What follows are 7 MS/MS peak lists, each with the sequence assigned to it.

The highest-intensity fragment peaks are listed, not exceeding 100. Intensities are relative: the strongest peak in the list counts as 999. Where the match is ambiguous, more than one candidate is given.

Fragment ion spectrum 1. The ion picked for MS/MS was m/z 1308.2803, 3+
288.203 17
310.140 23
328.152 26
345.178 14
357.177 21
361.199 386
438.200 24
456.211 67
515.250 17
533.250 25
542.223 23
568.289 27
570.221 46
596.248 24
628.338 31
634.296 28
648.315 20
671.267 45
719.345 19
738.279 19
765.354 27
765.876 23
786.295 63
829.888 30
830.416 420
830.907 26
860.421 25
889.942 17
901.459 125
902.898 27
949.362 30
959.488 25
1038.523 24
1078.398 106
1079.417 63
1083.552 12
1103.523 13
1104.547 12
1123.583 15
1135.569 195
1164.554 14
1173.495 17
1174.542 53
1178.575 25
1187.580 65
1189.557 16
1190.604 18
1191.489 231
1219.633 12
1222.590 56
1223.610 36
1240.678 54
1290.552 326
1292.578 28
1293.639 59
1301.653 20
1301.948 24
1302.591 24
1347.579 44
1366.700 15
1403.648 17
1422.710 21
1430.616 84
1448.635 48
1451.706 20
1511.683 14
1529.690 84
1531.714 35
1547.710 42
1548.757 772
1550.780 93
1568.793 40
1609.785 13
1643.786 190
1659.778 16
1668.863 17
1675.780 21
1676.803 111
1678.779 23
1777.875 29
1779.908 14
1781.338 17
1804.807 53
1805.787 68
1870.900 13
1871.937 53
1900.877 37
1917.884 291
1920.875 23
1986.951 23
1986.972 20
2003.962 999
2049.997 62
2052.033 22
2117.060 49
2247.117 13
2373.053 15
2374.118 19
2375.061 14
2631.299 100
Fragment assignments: y2 +WR (361.199) | y4 +GD (533.250) | y5 +T (634.296) | y7 +PV (830.416) | y8 +A (901.459) | y9 +H (1038.523) | y10 +P (1135.569) | y10(2+) (568.289) | y11 +S (1222.590) | y12 +A (1293.639) | y14 +GT (1451.706) | y15 +P (1548.757) | y16 +Q (1676.803) | y17 +T (1777.875) | y19 +PE (2003.962) | y20 +I (2117.060) | y22 +QE (2374.118) | y22(2+) (1187.580) | y25 +GTV (2631.299) | b5 (570.221) | b6 +T (671.267) | b7 +D (786.295) | b8 +Y (949.362) | b9 +E (1078.398) | b10 +L (1191.489) | b10(2+) (596.248) | b11 +V (1290.552) | b12 +G (1347.579) | b13 +T (1448.635) | b14 +V (1547.710) | b15 +Q (1675.780) | b16 +E (1804.807) | b16(2+) (902.898) | b17 +I (1917.884) | b21 (2373.053) | y4-H2O (515.250) | y15-NH3 (1531.714) | y15-H2O(2+) (765.876) | y16-NH3 (1659.778) | y19-NH3 (1986.951) | y22-H2O(2+) (1178.575) | b10-H2O (1173.495) | b13-H2O (1430.616) | b14-H2O (1529.690) | b14-H2O(2+) (765.354) | b17-NH3 (1900.877) | a5 (542.223) | parent-NH3(3+) (1301.948) | int PET-H2O (310.140) | int PET (328.152) | int VQE (357.177) | int PETQ (456.211) | b9+i (1079.417) | y11+i (1223.610) | b16+i (1805.787)
Best candidate: SETDHTDYELVGTVQEIPETQPGTASPHAPVTGDWR via the M+2 peak (firm)

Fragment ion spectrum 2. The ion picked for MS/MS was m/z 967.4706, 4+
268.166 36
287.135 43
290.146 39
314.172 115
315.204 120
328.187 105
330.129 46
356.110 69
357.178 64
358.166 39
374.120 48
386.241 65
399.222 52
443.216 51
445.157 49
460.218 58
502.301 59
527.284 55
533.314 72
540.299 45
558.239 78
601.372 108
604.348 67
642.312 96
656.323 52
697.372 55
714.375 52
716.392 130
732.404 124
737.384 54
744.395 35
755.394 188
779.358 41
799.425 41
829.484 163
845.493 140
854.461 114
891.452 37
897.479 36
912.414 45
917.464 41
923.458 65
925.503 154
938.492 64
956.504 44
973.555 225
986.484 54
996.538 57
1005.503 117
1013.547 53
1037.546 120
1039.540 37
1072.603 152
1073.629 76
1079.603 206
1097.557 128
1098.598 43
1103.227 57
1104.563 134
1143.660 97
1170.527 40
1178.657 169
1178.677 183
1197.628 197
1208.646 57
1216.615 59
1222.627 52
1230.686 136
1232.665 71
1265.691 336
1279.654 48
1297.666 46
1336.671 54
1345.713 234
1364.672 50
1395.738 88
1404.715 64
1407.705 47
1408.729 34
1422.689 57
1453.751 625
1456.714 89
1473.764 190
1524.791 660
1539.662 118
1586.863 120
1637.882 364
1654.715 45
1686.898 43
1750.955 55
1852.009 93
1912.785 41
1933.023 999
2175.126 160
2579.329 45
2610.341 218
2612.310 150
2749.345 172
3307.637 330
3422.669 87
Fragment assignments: y2 +DR (290.146) | y4 +LV (502.301) | y5 +V (601.372) | y6 +D (716.392) | y7 +L (829.484) | y9 +LH (1079.603) | y10 +E (1208.646) | y11 +G (1265.691) | y13 +GM (1453.751) | y14 +A (1524.791) | y15 +I (1637.882) | y16 +I (1750.955) | y17 +T (1852.009) | y22(3+) (799.425) | y24 +TD (2612.310) | y25 +H (2749.345) | y30 (3307.637) | y30(3+) (1103.227) | y31 +D (3422.669) | b3 +LAE (314.172) | b4 +E (443.216) | b5 +D (558.239) | y24-H2O(2+) (1297.666) | int TGQ (287.135) | int LDV (328.187) | int AEE (330.129) | int EED-H2O (356.110) | int EED (374.120) | int AEED (445.157) | int PSFQ (460.218)
Best candidate: LAEEDPSFQVHTDEETGQTIIAGMGELHLDVLVDR via the M+2 peak (firm)

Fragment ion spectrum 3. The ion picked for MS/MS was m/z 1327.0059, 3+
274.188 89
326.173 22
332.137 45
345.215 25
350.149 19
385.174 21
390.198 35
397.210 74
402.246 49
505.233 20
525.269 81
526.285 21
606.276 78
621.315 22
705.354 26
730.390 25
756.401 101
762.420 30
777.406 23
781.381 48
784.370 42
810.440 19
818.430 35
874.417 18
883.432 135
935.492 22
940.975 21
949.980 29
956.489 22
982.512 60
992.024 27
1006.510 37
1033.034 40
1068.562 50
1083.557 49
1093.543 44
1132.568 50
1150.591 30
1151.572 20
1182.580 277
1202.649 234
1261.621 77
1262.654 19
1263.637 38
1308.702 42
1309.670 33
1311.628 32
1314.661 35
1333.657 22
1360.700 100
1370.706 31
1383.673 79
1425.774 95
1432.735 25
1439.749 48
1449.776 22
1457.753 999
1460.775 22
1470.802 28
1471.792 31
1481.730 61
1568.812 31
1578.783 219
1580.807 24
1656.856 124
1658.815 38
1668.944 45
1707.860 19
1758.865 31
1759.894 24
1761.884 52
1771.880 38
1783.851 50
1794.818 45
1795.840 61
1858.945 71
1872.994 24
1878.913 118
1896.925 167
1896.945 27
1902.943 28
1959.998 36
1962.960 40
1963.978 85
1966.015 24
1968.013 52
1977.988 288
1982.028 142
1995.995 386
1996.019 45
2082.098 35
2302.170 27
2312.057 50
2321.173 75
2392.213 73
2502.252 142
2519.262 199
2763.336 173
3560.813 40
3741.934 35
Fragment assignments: y4 (390.198) | y5 +D (505.233) | y6 +T (606.276) | y7 +V (705.354) | y8 +L (818.430) | y10 +ST (1006.510) | y11 +S (1093.543) | y13 +GL (1263.637) | y14 +P (1360.700) | y15 +P (1457.753) | y17 +AQ (1656.856) | y18 +D (1771.880) | y20 +PL (1982.028) | b3 +HPD (350.149) | b7 (762.420) | b11 (1150.591) | b14 +HGH (1481.730) | b17 +SSQ (1783.851) | b18 +I (1896.925) | b19 +V (1995.995) | b22 +PLD (2321.173) | b23 +A (2392.213) | b36(2+) (1858.945) | y15-H2O (1439.749) | y16-NH3 (1568.812) | y20-H2O (1963.978) | y20-H2O(2+) (982.512) | b3-H2O (332.137) | b11-H2O (1132.568) | b17-H2O(2+) (883.432) | b18-H2O (1878.913) | b19-H2O (1977.988) | b24-H2O (2502.252) | a19 (1968.013) | int PLD (326.173) | int PLDA (397.210) | int PLDAQ (525.269) | int PDTLV (526.285)
Best candidate: HPDTLVVTTADHGHSSQIVPLDAQPPGLSSTLVTDEGGK via the M+2 peak (firm)

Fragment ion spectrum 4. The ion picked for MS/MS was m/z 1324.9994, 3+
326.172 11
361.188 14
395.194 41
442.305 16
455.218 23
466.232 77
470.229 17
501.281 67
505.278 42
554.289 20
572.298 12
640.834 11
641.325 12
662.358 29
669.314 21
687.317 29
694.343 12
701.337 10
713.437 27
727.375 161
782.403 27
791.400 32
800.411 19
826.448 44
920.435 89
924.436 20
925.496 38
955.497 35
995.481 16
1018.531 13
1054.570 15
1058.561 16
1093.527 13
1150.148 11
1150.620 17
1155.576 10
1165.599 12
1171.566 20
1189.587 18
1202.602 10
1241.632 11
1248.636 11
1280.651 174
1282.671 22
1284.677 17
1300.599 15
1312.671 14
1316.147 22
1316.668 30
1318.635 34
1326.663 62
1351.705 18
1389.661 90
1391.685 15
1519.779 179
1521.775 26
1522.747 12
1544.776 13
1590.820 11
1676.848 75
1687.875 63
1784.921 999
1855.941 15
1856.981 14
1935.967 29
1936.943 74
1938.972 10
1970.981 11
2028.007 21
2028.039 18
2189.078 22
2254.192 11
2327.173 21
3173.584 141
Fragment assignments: y5 (501.281) | y7 +PE (727.375) | y8 +V (826.448) | y9 +E (955.497) | y10 +V (1054.570) | y12 +PE (1280.651) | y12(2+) (640.834) | y13 +A (1351.705) | y15 +PA (1519.779) | y17 +PA (1687.875) | y18 +P (1784.921) | y19 +A (1855.941) | y23 (2254.192) | y32 (3173.584) | b5 (572.298) | b6 +D (687.317) | b7 +L (800.411) | b15 (1590.820) | b21 (2189.078) | y11-H2O (1165.599) | b3-H2O (326.172) | b4-H2O (455.218) | b5-H2O (554.289) | b6-H2O (669.314) | b7-H2O (782.403) | b19-H2O (1970.981) | int PPAE (395.194) | int PPAEA (466.232) | int PATEA (470.229) | int PPAPAA (505.278) | y12(2+)+i (641.325)
Best candidate: TIEEVDLPPAEAPVEEPATEAPPAPAAPEVEVPEPTAGR (good)

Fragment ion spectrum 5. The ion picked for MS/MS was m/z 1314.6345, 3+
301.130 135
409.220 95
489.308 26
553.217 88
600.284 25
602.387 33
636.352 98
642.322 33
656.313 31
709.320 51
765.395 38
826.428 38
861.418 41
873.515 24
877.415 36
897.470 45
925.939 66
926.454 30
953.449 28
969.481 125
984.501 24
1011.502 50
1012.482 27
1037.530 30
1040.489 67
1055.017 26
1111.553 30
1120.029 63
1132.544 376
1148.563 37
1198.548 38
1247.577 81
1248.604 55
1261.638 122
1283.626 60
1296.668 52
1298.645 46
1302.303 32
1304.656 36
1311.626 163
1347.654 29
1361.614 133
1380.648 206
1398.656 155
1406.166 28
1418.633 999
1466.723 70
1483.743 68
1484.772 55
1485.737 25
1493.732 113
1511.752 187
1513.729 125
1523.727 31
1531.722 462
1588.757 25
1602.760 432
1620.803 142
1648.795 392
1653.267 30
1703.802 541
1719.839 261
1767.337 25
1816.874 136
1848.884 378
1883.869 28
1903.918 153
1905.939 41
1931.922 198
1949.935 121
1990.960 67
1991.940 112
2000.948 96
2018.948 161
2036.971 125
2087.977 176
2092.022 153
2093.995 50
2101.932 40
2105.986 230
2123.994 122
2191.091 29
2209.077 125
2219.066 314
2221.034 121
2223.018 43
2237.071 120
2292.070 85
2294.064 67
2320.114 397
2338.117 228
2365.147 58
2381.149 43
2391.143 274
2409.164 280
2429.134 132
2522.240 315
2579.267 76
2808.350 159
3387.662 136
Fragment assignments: y3 +YAR (409.220) | y5 +QV (636.352) | y6 +E (765.395) | y8 +GF (969.481) | y9 +Y (1132.544) | y10 +D (1247.577) | y11 +N (1361.614) | y12 +G (1418.633) | y13 +I (1531.722) | y14 +A (1602.760) | y15 +T (1703.802) | y16 +L (1816.874) | y17 +S (1903.918) | y18 +S (1990.960) | y19 +T (2092.022) | y20 +E (2221.034) | y21 +A (2292.070) | y22 +H (2429.134) | y31 (3387.662) | b2 +YH (301.130) | b4 +HD (553.217) | b5 +R (709.320) | b7 +PA (877.415) | b8 +Y (1040.489) | b10 +SA (1198.548) | b11 +I (1311.626) | b11(2+) (656.313) | b12 +S (1398.656) | b13 +L (1511.752) | b14 +H (1648.795) | b15 +A (1719.839) | b16 +E (1848.884) | b17 +T (1949.935) | b18 +S (2036.971) | b19 +S (2123.994) | b20 +L (2237.071) | b21 +T (2338.117) | b22 +A (2409.164) | b23 +I (2522.240) | b23(2+) (1261.638) | b24 +G (2579.267) | b26 +ND (2808.350) | y13-H2O (1513.729) | y28-NH3(2+) (1523.727) | b12-H2O (1380.648) | b13-H2O (1493.732) | b17-H2O (1931.922) | b18-H2O (2018.948) | b19-H2O (2105.986) | b20-H2O (2219.066) | b21-H2O (2320.114) | b22-H2O (2391.143) | a8 (1012.482) | a11 (1283.626) | a13 (1483.743) | a14 (1620.803) | a20 (2209.077) | a22 (2381.149) | y18+i (1991.940)
Best candidate: YHHDRPAYSAISLHAETSSLTAIGNDYGFEQVYAR via the M+2 peak (firm)

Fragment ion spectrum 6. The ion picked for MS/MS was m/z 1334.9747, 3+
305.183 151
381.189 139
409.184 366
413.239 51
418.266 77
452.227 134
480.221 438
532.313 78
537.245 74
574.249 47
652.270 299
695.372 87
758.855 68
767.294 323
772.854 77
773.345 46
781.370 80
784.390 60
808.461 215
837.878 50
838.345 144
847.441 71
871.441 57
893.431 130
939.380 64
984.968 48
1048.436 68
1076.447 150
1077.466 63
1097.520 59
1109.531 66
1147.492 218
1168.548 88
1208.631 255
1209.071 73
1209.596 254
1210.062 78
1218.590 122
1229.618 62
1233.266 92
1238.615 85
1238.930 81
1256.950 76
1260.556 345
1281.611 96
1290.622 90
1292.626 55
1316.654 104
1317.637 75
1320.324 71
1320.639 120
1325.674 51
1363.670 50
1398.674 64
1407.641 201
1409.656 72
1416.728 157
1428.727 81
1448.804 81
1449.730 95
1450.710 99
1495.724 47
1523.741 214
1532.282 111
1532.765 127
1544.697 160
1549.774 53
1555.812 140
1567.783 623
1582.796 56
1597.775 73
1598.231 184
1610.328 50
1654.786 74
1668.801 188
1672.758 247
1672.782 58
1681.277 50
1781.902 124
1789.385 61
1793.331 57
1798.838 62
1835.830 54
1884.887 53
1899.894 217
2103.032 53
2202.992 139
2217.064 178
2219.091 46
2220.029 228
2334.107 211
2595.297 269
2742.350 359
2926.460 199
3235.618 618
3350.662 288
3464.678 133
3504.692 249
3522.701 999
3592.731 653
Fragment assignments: y3 +ASK (305.183) | y4 +L (418.266) | y5 +N (532.313) | y6 +Y (695.372) | y7 +I (808.461) | y10 +RED (1208.631) | y13 +PFD (1567.783) | y13(2+) (784.390) | y14 +T (1668.801) | y15 +I (1781.902) | y18 +SSF (2103.032) | y19 +N (2217.064) | y21(2+) +QL (1229.618) | y22 +H (2595.297) | y23 +F (2742.350) | y25 +AI (2926.460) | y26(2+) +H (1532.282) | y27(2+) +T (1582.796) | y28 +A (3235.618) | y29 +D (3350.662) | y31 +GD (3522.701) | b4 (409.184) | b5 +A (480.221) | b6 +G (537.245) | b7 +D (652.270) | b8 +D (767.294) | b9 +A (838.345) | b10 +T (939.380) | b11 +H (1076.447) | b12 +A (1147.492) | b12(2+) (574.249) | b13 +I (1260.556) | b14 +F (1407.641) | b15 +H (1544.697) | b15(2+) (772.854) | b16 +Q (1672.758) | b17(2+) +L (893.431) | b18 +N (1899.894) | b22 (2334.107) | b29(2+) (1597.775) | b34(2+) (1884.887) | y13-H2O (1549.774) | y26-NH3(2+) (1523.741) | y31-H2O (3504.692) | b19-H2O(2+) (984.968) | b21-H2O (2202.992) | b23-H2O(2+) (1209.071) | a4 (381.189) | a5 (452.227) | a11 (1048.436) | b15(2+)+i (773.345) | b11+i (1077.466) | y26(2+)+i (1532.765)
Best candidate: AAEHAGDDATHAIFHQLNSSFITPFDREDIYNLASK via the M+1 peak (firm)

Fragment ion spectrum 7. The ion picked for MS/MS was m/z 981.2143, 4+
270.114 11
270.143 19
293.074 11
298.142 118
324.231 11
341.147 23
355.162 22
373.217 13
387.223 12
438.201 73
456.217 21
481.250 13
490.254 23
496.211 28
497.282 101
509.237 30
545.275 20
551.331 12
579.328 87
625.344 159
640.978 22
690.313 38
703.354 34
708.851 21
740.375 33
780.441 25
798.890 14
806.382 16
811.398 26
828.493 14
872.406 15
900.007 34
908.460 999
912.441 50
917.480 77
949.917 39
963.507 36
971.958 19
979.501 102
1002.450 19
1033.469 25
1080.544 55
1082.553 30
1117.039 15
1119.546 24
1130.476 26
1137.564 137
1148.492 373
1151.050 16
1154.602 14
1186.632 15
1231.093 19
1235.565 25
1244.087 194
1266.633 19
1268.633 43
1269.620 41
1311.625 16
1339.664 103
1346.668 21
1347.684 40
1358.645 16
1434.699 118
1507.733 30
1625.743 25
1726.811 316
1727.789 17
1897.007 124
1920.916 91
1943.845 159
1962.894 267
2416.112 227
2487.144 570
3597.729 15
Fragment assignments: y5 (497.282) | y7 +GA (625.344) | y8 +D (740.375) | y9 +A (811.398) | y10 +P (908.460) | y11 +A (979.501) | y11(2+) (490.254) | y12 +T (1080.544) | y13 +G (1137.564) | y14 +E (1266.633) | y16 +PA (1434.699) | b10 (1033.469) | b11 +D (1148.492) | b16 (1726.811) | b17(2+) +P (912.441) | b18 +P (1920.916) | b18(3+) (640.978) | b22(2+) (1151.050) | b23 +D (2416.112) | b24 +A (2487.144) | b24(2+) (1244.087) | y11-H2O(2+) (481.250) | y13-H2O (1119.546) | y16-H2O(2+) (708.851) | b4-NH3 (438.201) | b11-H2O (1130.476) | b24-NH3(2+) (1235.565) | int TAP (270.143) | int PAE (298.142) | int PADG (341.147) | int ADAP (355.162) | int PAEGT (456.217) | int PPDAD (496.211) | int PADGAP (509.237) | int PRPVE (579.328) | b16+i (1727.789)
Best candidate: KPDNGPPPDDDPRPVEPPPPDADAPAEGTAPADGAPAGPR via the M+1 peak (good)

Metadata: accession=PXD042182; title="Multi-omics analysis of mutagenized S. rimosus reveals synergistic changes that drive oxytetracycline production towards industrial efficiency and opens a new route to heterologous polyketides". The sample material stems from Streptomyces rimosus subsp. rimosus. The proteins had been digested by trypsin. Measured on Q Exactive HF. The peak lists were processed by MaxQuant, which moves fragments of known charge to their 1+ m/z.